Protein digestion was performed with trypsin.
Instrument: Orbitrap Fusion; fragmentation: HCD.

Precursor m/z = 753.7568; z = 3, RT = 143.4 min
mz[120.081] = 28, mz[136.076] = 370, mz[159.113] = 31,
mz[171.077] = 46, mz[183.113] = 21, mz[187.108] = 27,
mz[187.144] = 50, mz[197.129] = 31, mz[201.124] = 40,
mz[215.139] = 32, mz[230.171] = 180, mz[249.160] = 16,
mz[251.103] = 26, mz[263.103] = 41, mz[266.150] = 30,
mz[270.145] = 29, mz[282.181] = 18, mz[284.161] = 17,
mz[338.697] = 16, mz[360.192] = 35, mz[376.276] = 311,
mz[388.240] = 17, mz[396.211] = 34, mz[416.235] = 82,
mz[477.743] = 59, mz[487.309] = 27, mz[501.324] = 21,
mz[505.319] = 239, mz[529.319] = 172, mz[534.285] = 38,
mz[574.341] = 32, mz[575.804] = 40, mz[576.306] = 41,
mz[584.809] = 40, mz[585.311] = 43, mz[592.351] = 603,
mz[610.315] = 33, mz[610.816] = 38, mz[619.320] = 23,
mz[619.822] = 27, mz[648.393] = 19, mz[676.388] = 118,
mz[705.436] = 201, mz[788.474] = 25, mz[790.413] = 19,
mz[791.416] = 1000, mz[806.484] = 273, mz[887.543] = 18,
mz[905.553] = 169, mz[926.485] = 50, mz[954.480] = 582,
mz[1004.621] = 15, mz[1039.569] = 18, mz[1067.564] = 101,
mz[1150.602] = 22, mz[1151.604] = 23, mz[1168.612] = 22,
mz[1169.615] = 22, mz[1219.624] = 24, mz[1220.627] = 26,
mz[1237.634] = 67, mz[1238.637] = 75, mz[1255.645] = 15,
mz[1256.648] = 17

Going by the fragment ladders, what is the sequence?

With m/z 753.7568 and charge 3+, the precursor has a neutral mass of 2258.249 Da.

Stepping through the y ions from the C-terminus, beginning from water plus a proton (19.018):
y1 376.276: +357.258 = K(+229.16)
y2 505.319: +129.043 = E
y3 592.351: +87.032 = S
y4 705.436: +113.085 = L/I
y5 806.484: +101.048 = T
y6 905.553: +99.069 = V
y7 1004.621: +99.068 = V
What remains between the final y ion and the whole peptide (MH+)? 1254.63 = unidentified residues

b ions in order from the N-terminus, measured from a proton (1.007):
b 416.235: +415.228 = possibly W, or A + D, or E + G, after taking off the terminal +229.16 (order not shown)
b 529.319: +113.084 = L/I
b 676.388: +147.069 = F
b 791.416: +115.028 = D
b 954.480: +163.064 = Y
b 1067.564: +113.084 = L/I
b 1168.612: +101.048 = T
b 1255.645: +87.033 = S

Sequence with mass gaps: [415.228 Da]LFDYLTSVVTLSEK[+229.1629]. I and L are not distinguished.

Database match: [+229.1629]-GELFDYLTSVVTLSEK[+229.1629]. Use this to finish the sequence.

415.228: [+229.1629]-GE, 415.227 by calculation
The whole peptide comes to 2258.245 Da, against 2258.249 measured.

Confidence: high
Fragment annotation:
- Imm-F, 120.081
- Imm-Y, 136.076
- int. SV-CO, 159.113
- int. VT-H2O, 183.113
- int. SV, 187.108
- int. LT-CO, 187.144
- int. LT-H2O, 197.129
- int. VT, 201.124
- int. LT, 215.139
- whole tag, 230.171
- int. FD, 263.103
- y1, 376.276
- a2, 388.240
- b2, 416.235
- y2-H2O, 487.309
- a3, 501.324
- y2, 505.319
- b3, 529.319
- y3-H2O, 574.341
- y3, 592.351
- a4, 648.393
- b4, 676.388
- y4, 705.436
- y5-H2O, 788.474
- b5, 791.416
- y5, 806.484
- y6-H2O, 887.543
- y6, 905.553
- a6, 926.485
- b6, 954.480
- y7, 1004.621
- a7, 1039.569
- b7, 1067.564
- b8-H2O, 1150.602
- b8-H2O+i, 1151.604
- b8, 1168.612
- b8+i, 1169.615
- b9-H2O, 1237.634
- b9-H2O+i, 1238.637
- b9, 1255.645
- b9+i, 1256.648